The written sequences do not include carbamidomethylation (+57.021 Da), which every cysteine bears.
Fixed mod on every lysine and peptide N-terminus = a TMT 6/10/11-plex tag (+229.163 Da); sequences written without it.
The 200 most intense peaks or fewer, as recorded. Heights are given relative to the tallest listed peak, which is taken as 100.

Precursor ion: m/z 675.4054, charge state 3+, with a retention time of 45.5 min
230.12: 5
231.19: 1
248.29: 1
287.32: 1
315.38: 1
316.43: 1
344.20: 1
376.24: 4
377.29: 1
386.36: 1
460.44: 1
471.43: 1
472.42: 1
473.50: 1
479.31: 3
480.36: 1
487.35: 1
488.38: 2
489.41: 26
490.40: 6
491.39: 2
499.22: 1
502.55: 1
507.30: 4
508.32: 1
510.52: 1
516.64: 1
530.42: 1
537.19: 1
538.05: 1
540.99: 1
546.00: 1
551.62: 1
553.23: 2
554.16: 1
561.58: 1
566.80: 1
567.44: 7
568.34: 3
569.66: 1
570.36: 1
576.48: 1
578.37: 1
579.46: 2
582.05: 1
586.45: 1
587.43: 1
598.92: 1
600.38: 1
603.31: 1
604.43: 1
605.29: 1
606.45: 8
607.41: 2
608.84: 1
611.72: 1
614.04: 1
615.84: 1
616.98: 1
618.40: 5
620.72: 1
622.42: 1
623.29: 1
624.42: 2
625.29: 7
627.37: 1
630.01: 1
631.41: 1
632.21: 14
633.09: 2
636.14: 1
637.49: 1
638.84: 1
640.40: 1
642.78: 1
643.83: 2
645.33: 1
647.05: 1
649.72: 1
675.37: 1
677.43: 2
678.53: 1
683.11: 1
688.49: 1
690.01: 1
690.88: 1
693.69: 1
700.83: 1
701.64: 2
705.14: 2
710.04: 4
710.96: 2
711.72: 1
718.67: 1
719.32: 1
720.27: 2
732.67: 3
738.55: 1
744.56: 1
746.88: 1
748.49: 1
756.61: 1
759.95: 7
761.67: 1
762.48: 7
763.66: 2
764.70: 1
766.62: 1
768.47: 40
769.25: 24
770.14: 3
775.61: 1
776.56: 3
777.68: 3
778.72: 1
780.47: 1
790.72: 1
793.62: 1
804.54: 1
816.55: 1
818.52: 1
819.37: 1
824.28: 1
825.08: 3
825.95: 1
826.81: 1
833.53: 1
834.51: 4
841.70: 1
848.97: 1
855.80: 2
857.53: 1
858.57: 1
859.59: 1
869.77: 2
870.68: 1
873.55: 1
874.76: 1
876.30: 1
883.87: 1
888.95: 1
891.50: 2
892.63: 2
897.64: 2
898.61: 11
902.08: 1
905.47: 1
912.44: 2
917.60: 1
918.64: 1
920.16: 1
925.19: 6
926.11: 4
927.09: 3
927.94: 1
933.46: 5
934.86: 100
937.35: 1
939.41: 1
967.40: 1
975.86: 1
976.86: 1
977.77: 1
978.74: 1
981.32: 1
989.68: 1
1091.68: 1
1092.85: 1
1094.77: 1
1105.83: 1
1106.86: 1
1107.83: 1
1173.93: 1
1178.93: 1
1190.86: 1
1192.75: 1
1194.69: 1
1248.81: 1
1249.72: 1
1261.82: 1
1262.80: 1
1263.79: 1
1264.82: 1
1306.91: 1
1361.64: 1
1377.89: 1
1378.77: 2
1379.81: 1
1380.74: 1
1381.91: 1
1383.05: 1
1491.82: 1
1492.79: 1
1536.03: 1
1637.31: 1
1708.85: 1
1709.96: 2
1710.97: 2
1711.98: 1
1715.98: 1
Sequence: GGYVAVKETGDLK
Conf.: 0.99
PTMs: only the fixed ones | Chemical formula: C83[13C]12H157N18[15N]3O26 | Precursor mass error: +1.1 ppm | Explained intensity: 30% | Cleavages seen: 8 of 12 | Measured neutral mass: 2023.194 Da
Matched peaks:
y1: 376.24
y2: 489.41
y5: 762.48
y6: 891.50
y9^2+: 710.04
b3: 507.30
b4: 606.45
b5: 677.43
b6: 776.56
b7^2+: 567.44
b8^2+: 632.21
b11^2+: 768.47
b12^2+: 825.08
a3: 479.31
y1 isotope: 377.29
y2 isotope: 490.40
b3 isotope: 508.32
b4 isotope: 607.41
b5 isotope: 678.53
y5 isotope: 763.66

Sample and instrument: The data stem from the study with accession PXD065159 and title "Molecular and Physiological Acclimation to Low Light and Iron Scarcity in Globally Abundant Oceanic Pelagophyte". The sample derives from Pelagomonas calceolata. Experimental condition: strain: CCMP1756; material: cells; medium: Aquil synthetic seawater; mixed conditions: iron replete, deplete and resupply at high and low light, day and night, plus pooled reference; fraction: 3. Proteins were cut into peptides with trypsin. MS2 spectra: CID, acquired on LTQ Orbitrap Velos. MS2 resolution: low (0.5 m/z tolerance).